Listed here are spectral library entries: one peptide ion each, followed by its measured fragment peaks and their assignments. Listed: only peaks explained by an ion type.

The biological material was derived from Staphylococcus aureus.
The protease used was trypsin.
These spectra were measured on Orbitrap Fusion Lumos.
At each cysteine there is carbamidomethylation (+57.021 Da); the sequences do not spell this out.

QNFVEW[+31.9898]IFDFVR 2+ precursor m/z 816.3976
(1389.690; 803) y10
(1242.620; 1000) y9
(1143.546; 760) y8
(1014.502; 377) y7
(997.476; 364) y7-NH3
(818.362; 295) b6-H2O
(796.438; 361) y6
(683.358; 188) y5
(421.257; 417) y3
(373.147; 318) b3-NH3
(243.109; 285) b2
(226.082; 147) b2-NH3
(225.098; 224) b2-H2O
(175.119; 179) y1
(120.081; 542) imm. F
Match confidence: probable, 90%

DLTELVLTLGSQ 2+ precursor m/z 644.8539
(572.295; 564) b5
(554.282; 382) b5-H2O
(505.258; 486) y5
(459.212; 741) b4
(441.198; 717) b4-H2O
(386.205; 264) y4-H2O
(344.183; 392) internal-LTE
(312.153; 425) b3-H2O
(291.130; 517) y3
(273.120; 460) y3-H2O
(234.108; 561) y2
(229.118; 479) b2
(215.138; 324) internal-LT
(201.122; 687) a2
(197.129; 246) internal-LT-H2O
(147.076; 1000) y1
(130.050; 389) y1-NH3
Match confidence: secure, 99%

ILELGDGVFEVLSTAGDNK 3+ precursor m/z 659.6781
(1180.581; 129) y11
(1073.552; 265) b10
(1033.515; 183) y10
(944.509; 96) b9
(904.468; 303) y9
(805.406; 625) y8
(797.439; 276) b8
(769.444; 61) a8
(698.375; 72) b7
(692.322; 1000) y7
(605.287; 324) y6
(504.242; 337) y5
(433.204; 351) y4
(376.185; 125) y3
(356.218; 104) b3
(345.139; 52) internal-TAGD
(277.118; 211) internal-FE
(261.155; 248) y2
(244.129; 35) y2-NH3
(243.134; 82) internal-LE
(229.117; 47) internal-EV
(227.175; 233) b2
(201.123; 149) internal-LS
(199.180; 270) a2
(183.111; 32) internal-LS-H2O
(173.092; 47) internal-TA
(147.112; 42) y1
(129.102; 116) y1-H2O
Match confidence: secure, 99%